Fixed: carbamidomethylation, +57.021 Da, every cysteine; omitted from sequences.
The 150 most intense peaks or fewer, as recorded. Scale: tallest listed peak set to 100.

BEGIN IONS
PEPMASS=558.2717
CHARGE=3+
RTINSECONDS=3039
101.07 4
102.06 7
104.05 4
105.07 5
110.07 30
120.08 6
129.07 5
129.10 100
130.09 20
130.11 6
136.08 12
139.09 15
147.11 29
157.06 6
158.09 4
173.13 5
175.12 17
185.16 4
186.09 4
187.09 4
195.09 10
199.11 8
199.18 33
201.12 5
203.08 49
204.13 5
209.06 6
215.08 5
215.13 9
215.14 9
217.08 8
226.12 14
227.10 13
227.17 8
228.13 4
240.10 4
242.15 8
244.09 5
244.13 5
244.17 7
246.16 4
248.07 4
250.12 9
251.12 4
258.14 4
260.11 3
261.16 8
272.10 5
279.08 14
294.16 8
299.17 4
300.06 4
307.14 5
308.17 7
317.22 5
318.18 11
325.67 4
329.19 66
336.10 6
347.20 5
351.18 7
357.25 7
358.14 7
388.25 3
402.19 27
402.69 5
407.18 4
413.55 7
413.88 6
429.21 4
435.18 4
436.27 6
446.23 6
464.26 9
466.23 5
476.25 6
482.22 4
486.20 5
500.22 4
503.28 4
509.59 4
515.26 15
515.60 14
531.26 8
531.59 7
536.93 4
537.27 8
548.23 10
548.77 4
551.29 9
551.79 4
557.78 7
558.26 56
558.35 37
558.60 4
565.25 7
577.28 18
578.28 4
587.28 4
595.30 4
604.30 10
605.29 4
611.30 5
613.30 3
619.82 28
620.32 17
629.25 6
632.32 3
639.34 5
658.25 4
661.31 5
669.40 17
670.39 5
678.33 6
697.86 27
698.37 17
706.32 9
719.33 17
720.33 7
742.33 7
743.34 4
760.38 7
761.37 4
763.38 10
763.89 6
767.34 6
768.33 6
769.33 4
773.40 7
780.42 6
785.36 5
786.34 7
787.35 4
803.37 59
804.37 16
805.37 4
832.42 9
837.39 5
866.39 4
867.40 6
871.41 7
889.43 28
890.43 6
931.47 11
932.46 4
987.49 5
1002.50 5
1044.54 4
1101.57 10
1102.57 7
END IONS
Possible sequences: unassigned
Neutral mass: 1671.793 Da

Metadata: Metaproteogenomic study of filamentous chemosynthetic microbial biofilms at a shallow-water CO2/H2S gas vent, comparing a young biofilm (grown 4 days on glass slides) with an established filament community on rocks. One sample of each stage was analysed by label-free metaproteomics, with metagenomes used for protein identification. Protease used: trypsin.